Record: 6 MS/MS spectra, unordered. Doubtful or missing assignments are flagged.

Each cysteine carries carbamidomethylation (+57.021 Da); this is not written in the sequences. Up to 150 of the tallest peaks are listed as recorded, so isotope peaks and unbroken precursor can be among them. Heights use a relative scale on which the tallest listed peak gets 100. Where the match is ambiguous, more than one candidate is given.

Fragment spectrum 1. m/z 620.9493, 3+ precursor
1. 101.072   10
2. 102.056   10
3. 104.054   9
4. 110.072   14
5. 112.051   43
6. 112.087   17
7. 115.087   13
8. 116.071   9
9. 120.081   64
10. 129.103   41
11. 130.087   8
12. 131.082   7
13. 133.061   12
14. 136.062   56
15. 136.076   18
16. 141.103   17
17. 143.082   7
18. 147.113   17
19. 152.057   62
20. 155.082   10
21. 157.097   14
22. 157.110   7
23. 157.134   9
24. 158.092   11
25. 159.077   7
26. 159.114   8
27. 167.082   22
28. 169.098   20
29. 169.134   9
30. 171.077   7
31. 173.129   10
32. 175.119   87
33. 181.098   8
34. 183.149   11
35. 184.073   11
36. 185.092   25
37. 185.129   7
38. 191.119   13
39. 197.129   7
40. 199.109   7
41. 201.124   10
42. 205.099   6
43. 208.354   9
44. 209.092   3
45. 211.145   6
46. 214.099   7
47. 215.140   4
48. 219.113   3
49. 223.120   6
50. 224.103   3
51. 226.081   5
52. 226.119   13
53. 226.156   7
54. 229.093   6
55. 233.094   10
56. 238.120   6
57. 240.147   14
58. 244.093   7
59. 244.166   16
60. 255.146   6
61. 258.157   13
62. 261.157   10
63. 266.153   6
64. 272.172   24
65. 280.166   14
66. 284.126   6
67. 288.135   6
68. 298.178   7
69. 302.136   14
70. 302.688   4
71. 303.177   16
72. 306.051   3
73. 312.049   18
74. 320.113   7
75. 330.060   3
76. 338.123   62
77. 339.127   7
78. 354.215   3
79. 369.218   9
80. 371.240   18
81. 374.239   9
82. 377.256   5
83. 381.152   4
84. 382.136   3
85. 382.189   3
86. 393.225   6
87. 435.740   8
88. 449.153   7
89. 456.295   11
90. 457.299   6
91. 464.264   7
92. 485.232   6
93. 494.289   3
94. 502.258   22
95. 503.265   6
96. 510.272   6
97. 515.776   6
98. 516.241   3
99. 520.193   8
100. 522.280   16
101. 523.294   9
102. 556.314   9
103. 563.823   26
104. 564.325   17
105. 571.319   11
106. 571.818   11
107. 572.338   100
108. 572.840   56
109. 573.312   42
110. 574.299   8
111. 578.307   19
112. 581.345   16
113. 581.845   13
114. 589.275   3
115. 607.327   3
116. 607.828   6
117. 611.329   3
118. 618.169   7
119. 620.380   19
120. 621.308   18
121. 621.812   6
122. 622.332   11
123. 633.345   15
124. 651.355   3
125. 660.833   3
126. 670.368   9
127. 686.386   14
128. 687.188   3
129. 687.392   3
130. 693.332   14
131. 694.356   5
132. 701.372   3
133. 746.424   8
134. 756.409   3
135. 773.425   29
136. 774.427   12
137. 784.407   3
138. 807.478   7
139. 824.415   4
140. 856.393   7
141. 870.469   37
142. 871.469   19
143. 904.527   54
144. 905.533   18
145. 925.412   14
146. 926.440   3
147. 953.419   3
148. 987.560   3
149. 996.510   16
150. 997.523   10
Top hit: TMS(ph)M(ox)ASTIAPSIAPTER with an M+1 precursor - 0.70 or TMSM(ox)AST(ph)IAPSIAPTER with an M+1 precursor - 0.10
Positional isomers that this scan does not fully resolve.
Neutral mass: 1859.826 Da (M+1 peak)
Peaks accounted for for the first candidate: 102.06 imm. E | 104.05 imm. M | 112.09 imm. R-NH3 | 157.11 y(1)-H2O | 158.09 y(1)-NH3 | 175.12 y(1) | 205.10 a(2) | 233.09 b(2) | 435.74 y(8) 2+ | 449.15 b(4)-H3PO4 | 485.23 y(4)-NH3 | 502.26 y(4) | 503.27 y(4) isotope | 520.19 b(5)-H3PO4 | 618.17 b(5) | 686.39 y(6) | 687.19 b(6)-H2O | 687.39 y(6) isotope | 773.43 y(7) | 774.43 y(7) isotope | 870.47 y(8) | 871.47 y(8) isotope

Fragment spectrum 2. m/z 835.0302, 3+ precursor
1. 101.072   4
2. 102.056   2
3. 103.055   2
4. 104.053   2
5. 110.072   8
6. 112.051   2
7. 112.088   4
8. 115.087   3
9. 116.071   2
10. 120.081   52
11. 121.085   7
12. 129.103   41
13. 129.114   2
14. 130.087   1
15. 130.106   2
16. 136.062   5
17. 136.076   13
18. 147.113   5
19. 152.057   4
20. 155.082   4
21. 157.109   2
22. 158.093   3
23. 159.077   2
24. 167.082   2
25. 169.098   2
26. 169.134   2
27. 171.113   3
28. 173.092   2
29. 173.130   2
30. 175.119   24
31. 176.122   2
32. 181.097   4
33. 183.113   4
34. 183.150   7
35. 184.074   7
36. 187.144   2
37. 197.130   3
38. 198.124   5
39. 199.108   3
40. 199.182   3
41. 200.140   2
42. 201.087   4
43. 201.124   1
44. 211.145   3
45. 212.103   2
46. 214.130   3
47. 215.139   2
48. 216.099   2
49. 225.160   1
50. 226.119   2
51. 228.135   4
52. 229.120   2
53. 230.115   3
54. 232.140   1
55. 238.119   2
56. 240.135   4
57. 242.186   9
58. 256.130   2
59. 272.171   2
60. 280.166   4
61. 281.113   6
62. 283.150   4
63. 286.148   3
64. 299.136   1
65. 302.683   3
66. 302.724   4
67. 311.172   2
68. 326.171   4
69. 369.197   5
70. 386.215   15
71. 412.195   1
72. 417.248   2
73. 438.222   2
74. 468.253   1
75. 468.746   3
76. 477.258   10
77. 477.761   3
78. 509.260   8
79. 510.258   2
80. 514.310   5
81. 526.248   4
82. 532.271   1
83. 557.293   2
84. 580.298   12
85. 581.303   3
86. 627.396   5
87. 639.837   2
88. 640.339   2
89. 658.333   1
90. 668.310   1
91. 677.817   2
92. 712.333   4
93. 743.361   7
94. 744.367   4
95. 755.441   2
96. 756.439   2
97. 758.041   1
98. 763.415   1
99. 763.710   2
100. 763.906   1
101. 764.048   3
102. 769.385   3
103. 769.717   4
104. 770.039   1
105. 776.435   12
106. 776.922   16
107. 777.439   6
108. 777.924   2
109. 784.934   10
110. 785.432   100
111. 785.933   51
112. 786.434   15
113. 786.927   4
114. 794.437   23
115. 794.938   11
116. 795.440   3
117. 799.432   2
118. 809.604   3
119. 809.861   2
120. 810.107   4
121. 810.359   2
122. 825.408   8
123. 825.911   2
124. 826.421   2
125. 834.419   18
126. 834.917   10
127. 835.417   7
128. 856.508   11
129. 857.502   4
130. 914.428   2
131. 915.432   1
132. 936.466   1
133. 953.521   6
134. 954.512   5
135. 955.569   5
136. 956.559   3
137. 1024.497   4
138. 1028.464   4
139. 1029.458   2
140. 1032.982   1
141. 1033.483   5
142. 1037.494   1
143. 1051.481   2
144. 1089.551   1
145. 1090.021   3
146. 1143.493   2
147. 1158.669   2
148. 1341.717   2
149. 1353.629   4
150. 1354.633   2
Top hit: KLS(ph)LEREDPLDNGNYAAS(ph)GHR with an M+1 precursor - 0.50
Neutral mass: 2502.069 Da (M+1 peak)
Peaks accounted for: 102.06 imm. E | 110.07 imm. H | 112.09 imm. R-NH3 | 129.11 imm. R | 136.08 imm. Y | 157.11 y(1)-H2O | 158.09 y(1)-NH3 | 175.12 y(1) | 176.12 y(1) isotope | 225.16 b(2)-NH3 | 242.19 b(2) | 326.17 internal DPL | 369.20 y(3) | 438.22 y(4)-H3PO4 | 477.26 b(8)-H3PO4 2+ | 477.76 b(8)-H3PO4 2+ isotope | 509.26 y(5)-H3PO4 | 526.25 b(8) 2+ | 580.30 y(6)-H3PO4 | 581.30 y(6)-H3PO4 isotope | 639.84 b(11)-H3PO4 2+ | 640.34 b(11)-H3PO4 2+ isotope | 743.36 y(7)-H3PO4 | 744.37 y(7)-H3PO4 isotope | 914.43 y(9)-H3PO4 | 915.43 y(9)-H3PO4 isotope | 1028.46 y(10)-H3PO4 | 1051.48 b(8) | 1143.49 y(11)-H3PO4 | 1353.63 y(13)-H3PO4 | 1354.63 y(13)-H3PO4 isotope

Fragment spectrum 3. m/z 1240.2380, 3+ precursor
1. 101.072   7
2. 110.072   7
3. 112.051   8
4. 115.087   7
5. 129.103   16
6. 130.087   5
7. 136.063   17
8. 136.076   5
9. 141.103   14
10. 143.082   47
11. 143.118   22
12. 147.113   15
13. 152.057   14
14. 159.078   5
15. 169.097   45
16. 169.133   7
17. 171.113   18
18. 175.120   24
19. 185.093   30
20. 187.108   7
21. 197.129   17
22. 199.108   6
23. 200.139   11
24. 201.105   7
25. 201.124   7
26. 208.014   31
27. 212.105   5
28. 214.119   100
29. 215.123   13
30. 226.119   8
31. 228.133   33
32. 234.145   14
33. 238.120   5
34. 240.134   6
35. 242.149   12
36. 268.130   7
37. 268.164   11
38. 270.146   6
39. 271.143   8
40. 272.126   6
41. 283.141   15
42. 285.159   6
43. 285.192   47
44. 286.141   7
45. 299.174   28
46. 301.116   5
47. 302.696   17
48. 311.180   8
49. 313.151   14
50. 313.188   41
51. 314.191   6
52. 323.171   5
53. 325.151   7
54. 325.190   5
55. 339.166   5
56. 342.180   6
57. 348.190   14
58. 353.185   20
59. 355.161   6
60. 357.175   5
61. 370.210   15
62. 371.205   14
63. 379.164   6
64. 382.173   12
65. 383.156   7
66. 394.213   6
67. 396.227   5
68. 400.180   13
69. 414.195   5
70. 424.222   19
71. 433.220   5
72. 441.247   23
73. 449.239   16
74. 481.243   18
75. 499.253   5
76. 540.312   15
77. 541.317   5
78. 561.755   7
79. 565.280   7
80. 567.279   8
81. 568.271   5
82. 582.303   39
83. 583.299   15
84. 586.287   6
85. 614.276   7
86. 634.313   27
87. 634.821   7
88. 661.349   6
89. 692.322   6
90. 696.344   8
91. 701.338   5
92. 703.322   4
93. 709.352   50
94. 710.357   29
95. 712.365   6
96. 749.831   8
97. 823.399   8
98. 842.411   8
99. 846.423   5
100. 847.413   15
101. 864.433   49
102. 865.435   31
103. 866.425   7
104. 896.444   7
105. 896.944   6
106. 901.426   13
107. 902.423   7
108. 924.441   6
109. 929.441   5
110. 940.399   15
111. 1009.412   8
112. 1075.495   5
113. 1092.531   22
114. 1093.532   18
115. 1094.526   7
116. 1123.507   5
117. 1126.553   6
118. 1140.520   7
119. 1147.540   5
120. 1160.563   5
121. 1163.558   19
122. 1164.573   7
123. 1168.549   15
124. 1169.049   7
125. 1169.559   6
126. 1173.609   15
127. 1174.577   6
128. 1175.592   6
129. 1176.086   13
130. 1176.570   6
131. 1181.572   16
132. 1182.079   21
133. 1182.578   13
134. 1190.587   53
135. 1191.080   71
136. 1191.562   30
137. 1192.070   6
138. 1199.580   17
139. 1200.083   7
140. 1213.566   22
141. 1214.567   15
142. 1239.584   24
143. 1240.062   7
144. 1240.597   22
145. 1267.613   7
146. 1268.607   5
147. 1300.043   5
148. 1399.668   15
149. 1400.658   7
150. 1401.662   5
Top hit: RATTNSS(ph)AASLSSTTTTTPAGSSVSVSTTTNPYTNSK with an M+2 precursor - 0.30 or RATTNS(ph)SAASLSSTTTTTPAGSSVSVSTTTNPYTNSK with an M+2 precursor - 0.30 or RAT(ph)TNSSAASLSSTTTTTPAGSSVSVSTTTNPYTNSK with an M+2 precursor - 0.15 or RATT(ph)NSSAASLSSTTTTTPAGSSVSVSTTTNPYTNSK with an M+2 precursor - 0.10
Positional isomers that this scan does not fully resolve.
From protein: MRC1 (mrc1, Q1K719) | Neutral mass: 3717.692 Da (M+2 peak)
Peaks accounted for for the first candidate: 129.10 y(1)-H2O | 130.09 y(1)-NH3 | 136.08 imm. Y | 147.11 y(1) | 234.15 y(2) | 311.18 b(3)-H2O | 348.19 y(3) | 449.24 y(4) | 561.76 b(11)-H2O 2+ | 565.28 b(12)-H3PO4 2+ | 614.28 b(12) 2+ | 692.32 y(6)-NH3 | 709.35 y(6) | 710.36 y(6) isotope | 749.83 b(15)-H2O 2+ | 823.40 y(7) | 842.41 b(9)-H3PO4 | 924.44 y(8) | 929.44 b(10)-H3PO4 | 940.40 b(9) | 1009.41 b(10)-H2O | 1092.53 y(22)-NH3 2+ | 1126.55 y(10) | 1140.52 b(11) | 1213.57 y(11) | 1214.57 y(11) isotope | 1239.58 parent 3+ | 1399.67 y(13)

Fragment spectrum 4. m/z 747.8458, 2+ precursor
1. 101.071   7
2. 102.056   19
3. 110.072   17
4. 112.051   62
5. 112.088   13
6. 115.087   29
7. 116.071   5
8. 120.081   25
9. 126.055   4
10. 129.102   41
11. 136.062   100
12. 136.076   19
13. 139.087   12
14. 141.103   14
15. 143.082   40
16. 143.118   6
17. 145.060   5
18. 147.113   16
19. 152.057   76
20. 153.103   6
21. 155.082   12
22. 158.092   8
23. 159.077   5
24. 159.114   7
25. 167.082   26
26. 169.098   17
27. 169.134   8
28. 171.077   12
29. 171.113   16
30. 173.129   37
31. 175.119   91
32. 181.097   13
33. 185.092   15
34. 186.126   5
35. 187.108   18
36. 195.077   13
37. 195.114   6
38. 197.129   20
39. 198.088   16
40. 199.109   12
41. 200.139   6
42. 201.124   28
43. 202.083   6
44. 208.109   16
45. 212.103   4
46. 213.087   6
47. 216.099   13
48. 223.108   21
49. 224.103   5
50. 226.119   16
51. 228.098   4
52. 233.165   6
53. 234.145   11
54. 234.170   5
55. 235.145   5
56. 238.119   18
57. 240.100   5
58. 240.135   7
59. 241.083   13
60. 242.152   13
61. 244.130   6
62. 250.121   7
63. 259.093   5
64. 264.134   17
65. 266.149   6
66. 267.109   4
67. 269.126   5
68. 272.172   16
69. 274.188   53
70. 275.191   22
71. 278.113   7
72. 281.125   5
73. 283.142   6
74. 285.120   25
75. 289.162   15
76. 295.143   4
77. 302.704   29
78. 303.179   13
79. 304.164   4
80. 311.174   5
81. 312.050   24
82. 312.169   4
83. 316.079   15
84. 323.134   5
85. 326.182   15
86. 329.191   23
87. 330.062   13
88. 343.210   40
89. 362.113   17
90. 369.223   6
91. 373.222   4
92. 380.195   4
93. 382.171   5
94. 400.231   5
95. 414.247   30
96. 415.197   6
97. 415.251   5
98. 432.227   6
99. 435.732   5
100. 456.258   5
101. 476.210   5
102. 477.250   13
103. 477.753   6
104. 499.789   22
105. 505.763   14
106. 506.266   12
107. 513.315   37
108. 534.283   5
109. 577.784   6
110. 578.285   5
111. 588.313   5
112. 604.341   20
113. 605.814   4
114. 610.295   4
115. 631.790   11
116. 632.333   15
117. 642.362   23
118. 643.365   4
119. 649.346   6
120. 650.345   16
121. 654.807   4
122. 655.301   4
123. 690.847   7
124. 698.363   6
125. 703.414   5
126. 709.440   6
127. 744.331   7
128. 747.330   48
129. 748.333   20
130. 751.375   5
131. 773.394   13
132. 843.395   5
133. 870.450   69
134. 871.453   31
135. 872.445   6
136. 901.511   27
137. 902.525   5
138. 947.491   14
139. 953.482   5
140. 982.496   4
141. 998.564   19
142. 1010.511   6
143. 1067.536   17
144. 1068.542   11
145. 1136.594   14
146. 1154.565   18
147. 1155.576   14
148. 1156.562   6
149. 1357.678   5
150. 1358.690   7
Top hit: AAVSGGT(ph)PMEVAPAR with an M+1 precursor - 0.99
Mods: phosphorylation on T7 | Intensity explained: 30% | From protein: Chitin synthase activator (NCU09322, V5IRJ9) | Neutral mass: 1493.677 Da (M+1 peak)
Peaks accounted for: 102.06 imm. E | 112.09 imm. R-NH3 | 115.09 a(2) | 143.08 b(2) | 158.09 y(1)-NH3 | 175.12 y(1) | 202.08 internal SGG | 226.12 internal VSG-H2O | 240.14 internal APA | 242.15 b(3) | 244.13 internal VSG | 311.17 b(4)-H2O | 326.18 y(3)-NH3 | 343.21 y(3) | 414.25 y(4) | 415.25 y(4) isotope | 435.73 y(8) 2+ | 477.25 y(9)-H3PO4 2+ | 477.75 y(9)-H3PO4 2+ isotope | 505.76 y(10)-H3PO4 2+ | 506.27 y(10)-H3PO4 2+ isotope | 513.32 y(5) | 577.78 y(12)-H3PO4 2+ | 578.29 y(12)-H3PO4 2+ isotope | 642.36 y(6) | 643.37 y(6) isotope | 698.36 parent-H3PO4 2+ | 773.39 y(7) | 870.45 y(8) | 871.45 y(8) isotope | 953.48 y(9)-H3PO4 | 1010.51 y(10)-H3PO4 | 1067.54 y(11)-H3PO4 | 1068.54 y(11)-H3PO4 isotope | 1154.57 y(12)-H3PO4 | 1155.58 y(12)-H3PO4 isotope

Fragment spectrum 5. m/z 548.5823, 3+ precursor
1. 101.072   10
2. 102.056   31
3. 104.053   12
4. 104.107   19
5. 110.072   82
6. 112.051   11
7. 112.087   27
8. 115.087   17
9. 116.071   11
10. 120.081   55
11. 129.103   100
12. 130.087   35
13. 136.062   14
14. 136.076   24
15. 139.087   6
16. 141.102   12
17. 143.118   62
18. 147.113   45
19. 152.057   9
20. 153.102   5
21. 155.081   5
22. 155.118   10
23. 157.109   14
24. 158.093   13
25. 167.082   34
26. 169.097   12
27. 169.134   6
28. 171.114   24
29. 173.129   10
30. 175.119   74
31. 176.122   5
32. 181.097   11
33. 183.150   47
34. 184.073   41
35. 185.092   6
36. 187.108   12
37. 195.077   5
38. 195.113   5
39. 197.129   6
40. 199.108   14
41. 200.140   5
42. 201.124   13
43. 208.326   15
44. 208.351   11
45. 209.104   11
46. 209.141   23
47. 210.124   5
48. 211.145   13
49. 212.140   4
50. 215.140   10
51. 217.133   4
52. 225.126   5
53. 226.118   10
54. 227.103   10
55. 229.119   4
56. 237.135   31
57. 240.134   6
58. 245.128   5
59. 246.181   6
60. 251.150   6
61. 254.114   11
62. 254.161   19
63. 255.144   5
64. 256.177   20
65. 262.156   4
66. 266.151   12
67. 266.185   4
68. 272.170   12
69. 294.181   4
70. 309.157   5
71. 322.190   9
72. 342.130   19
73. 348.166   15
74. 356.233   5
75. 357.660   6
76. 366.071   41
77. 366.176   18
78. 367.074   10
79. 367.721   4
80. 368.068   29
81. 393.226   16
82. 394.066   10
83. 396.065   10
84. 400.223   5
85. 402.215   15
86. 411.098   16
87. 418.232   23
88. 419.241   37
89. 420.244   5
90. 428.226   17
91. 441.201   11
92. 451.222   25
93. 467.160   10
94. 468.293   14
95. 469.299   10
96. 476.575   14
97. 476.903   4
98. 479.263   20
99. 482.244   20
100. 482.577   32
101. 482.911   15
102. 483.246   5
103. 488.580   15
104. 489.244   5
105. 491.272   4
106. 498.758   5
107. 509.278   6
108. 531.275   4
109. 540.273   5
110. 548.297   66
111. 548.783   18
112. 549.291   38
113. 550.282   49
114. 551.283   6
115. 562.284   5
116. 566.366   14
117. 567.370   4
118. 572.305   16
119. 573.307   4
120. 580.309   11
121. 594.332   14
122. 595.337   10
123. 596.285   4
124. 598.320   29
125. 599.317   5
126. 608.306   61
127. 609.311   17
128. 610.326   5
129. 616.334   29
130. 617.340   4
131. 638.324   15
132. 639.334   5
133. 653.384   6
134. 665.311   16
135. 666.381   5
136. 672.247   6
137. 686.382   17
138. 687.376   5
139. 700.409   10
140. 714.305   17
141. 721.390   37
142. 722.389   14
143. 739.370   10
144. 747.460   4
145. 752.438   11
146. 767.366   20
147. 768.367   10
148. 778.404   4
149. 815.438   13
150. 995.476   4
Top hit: RVPSS(ph)EELDMPFR with an M+1 precursor - 0.55 or RVPS(ph)SEELDMPFR with an M+1 precursor - 0.45
Positional isomers that this scan does not fully resolve.
From protein: RRM domain-containing protein (NCU02286, Q7S583) | Neutral mass: 1642.725 Da (M+1 peak)
Peaks accounted for for the first candidate: 102.06 imm. E | 104.05 imm. M | 112.09 imm. R-NH3 | 120.08 b(2)-NH3 2+ | 157.11 y(1)-H2O | 158.09 y(1)-NH3 | 175.12 y(1) | 176.12 y(1) isotope | 210.12 y(3) 2+ | 255.14 b(5)-H3PO4 2+ | 256.18 b(2) | 322.19 y(2) | 402.22 y(3)-NH3 | 419.24 y(3) | 420.24 y(3) isotope | 550.28 y(4) | 551.28 y(4) isotope | 638.32 b(6)-H3PO4 | 665.31 y(5) | 767.37 b(7)-H3PO4 | 768.37 b(7)-H3PO4 isotope | 995.48 b(9)-H3PO4

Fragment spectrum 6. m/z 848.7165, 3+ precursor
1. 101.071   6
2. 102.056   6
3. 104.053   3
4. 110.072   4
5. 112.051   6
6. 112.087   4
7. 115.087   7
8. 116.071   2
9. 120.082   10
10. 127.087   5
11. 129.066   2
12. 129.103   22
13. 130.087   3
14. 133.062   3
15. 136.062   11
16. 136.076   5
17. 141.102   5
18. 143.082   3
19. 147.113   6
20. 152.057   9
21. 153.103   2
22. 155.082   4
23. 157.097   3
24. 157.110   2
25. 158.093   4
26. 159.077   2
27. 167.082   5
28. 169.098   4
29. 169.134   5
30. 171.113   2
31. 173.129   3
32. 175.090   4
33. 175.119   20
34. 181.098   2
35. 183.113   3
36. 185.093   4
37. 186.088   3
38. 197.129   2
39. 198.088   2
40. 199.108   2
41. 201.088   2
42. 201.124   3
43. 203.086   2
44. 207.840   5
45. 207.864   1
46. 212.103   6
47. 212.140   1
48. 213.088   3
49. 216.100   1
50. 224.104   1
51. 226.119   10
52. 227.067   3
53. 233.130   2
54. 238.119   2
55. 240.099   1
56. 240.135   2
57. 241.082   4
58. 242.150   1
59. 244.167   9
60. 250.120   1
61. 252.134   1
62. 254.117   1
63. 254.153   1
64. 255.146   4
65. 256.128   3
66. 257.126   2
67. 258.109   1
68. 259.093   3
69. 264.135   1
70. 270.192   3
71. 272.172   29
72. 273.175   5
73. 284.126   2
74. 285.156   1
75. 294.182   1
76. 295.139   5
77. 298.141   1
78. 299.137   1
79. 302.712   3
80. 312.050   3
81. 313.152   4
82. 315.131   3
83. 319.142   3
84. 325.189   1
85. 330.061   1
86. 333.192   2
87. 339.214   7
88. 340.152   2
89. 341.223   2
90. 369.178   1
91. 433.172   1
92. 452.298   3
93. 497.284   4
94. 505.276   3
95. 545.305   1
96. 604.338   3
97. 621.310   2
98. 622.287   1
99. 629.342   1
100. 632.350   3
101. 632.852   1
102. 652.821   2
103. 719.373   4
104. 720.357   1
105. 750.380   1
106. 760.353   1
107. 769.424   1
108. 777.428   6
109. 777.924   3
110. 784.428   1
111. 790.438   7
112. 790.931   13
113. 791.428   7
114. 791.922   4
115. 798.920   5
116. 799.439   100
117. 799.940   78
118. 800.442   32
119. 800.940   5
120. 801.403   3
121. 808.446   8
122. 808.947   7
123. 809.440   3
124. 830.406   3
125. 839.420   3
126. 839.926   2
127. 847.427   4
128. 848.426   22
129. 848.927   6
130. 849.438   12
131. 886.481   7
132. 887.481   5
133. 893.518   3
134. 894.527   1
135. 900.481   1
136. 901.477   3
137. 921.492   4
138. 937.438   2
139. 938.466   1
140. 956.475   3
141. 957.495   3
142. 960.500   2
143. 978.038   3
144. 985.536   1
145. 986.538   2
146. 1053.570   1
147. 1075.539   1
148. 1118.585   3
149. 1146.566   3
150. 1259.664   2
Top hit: NAASS(ph)ASGTSASGAPQSALQDVTAASR with an M+1 precursor - 0.15 or NAAS(ph)SASGTSASGAPQSALQDVTAASR with an M+1 precursor - 0.15 or NAASSAS(ph)GTSASGAPQSALQDVTAASR with an M+1 precursor - 0.15 or NAASSASGTSAS(ph)GAPQSALQDVTAASR with an M+1 precursor - 0.10
Positional isomers that this scan does not fully resolve.
Neutral mass: 2543.128 Da (M+1 peak)
Peaks accounted for for the first candidate: 101.07 imm. Q | 112.09 imm. R-NH3 | 157.11 y(1)-H2O | 158.09 a(2) | 175.12 y(1) | 186.09 b(2) | 240.10 b(3)-NH3 | 257.13 b(3) | 333.19 y(3) | 505.28 y(5) | 604.34 y(6) | 719.37 y(7) | 830.41 y(8)-NH3 | 1118.59 y(11)

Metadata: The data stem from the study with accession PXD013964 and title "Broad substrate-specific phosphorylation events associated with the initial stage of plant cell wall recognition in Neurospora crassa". Organism(s): Neurospora crassa. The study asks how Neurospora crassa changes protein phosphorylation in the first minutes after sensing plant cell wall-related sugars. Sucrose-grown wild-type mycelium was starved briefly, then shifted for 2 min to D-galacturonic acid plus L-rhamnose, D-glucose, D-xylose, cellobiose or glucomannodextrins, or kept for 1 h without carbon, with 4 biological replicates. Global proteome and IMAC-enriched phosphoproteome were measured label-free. Peptides were produced with trypsin as the protease. Spectra from Q Exactive.